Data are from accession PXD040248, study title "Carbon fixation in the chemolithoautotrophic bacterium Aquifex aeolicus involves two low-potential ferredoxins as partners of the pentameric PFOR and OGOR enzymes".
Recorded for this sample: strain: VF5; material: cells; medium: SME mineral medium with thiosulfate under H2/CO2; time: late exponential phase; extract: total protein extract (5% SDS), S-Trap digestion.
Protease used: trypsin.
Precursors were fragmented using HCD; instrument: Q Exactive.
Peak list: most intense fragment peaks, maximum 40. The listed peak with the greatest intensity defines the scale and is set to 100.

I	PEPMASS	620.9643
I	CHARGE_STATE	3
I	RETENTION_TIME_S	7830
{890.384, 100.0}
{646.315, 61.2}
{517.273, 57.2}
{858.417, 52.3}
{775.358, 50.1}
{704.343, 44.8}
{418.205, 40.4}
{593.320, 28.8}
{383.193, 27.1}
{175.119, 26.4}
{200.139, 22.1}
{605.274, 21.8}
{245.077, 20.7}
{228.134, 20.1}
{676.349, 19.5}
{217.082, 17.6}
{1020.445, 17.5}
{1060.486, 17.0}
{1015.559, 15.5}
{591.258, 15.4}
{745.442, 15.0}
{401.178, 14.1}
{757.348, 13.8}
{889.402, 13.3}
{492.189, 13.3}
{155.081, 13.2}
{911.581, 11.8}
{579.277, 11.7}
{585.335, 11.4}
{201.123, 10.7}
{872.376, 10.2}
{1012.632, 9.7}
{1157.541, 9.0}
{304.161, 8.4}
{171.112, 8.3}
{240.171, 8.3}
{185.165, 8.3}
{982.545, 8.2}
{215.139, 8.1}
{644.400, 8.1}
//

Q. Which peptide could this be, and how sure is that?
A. VPSFC(+57.02)LPGIDEEVNER 99%

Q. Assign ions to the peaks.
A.
155.081	PG internal
171.112	GI internal
175.119	y1
217.082	DE-CO internal
245.077	DE internal
304.161	y2
383.193	PGID internal
401.178	y3-NH3
418.205	y3
492.189	PSFC(+57.02) internal
517.273	y4
579.277	y10²⁺
591.258	b5
605.274	PSFC(+57.02)L internal
646.315	y5
676.349	a6
704.343	b6
757.348	y6-H2O
775.358	y6
858.417	b8
872.376	y7-H2O
890.384	y7
1060.486	y9
1157.541	y10